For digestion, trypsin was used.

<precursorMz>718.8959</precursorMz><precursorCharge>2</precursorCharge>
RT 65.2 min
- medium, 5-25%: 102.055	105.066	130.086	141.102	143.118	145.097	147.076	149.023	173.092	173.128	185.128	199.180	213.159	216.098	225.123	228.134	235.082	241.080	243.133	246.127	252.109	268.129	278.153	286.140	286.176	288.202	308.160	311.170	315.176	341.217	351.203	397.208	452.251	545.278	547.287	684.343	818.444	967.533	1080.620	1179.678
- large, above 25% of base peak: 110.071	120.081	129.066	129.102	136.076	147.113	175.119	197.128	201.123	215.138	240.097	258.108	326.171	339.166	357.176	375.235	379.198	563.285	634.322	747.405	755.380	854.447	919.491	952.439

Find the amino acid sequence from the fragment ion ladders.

Precursor (2+) at m/z 718.8959: neutral mass 1435.777 Da.

y series (read from the C-terminus; start 19.018, water plus a proton):
y1 175.119: +156.101 = R
y2 288.202: +113.083 = L/I
y3 375.235: +87.033 = S
y5 547.287: +172.052 = a gap that may be D + G (this step gives no order)
y6 684.343: +137.056 = H
y7 755.380: +71.037 = A
y8 854.447: +99.067 = V
y9 967.533: +113.086 = L/I
y10 1080.620: +113.087 = L/I
y11 1179.678: +99.058 = V
MH+ minus the last y ion: 257.11 = a gap that may be A + W, or E + Q (this step gives no order)

The b ladder begins at 1.007 (a proton) and is read from the N-terminus:
b2 258.108: +257.101 = a gap that may be A + W, or C(+57.02) + P, or E + Q (this step gives no order)
b3 357.176: +99.068 = V

What the steps support is <257.101>VLLVAH<172.052>SLR; they leave the rest open. Read L as L or I.

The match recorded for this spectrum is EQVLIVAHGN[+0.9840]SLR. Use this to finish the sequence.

EQ accounts for the 257.101 gap (calc. 257.101).
GN[+0.9840] accounts for the 172.052 gap (calc. 172.048).
The whole peptide comes to 1435.778 Da, against 1435.777 measured.

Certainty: 98%
Matched peaks: 102.055 [a1], 110.071 [immonium H], 175.119 [y1], 240.097 [b2-H2O], 241.080 [b2-NH3], 258.108 [b2], 288.202 [y2], 339.166 [b3-H2O], 341.217 [internal QVL], 357.176 [b3], 375.235 [y3], 452.251 [b4-H2O], 547.287 [y5], 684.343 [y6], 755.380 [y7], 854.447 [y8], 967.533 [y9], 1080.620 [y10], 1179.678 [y11]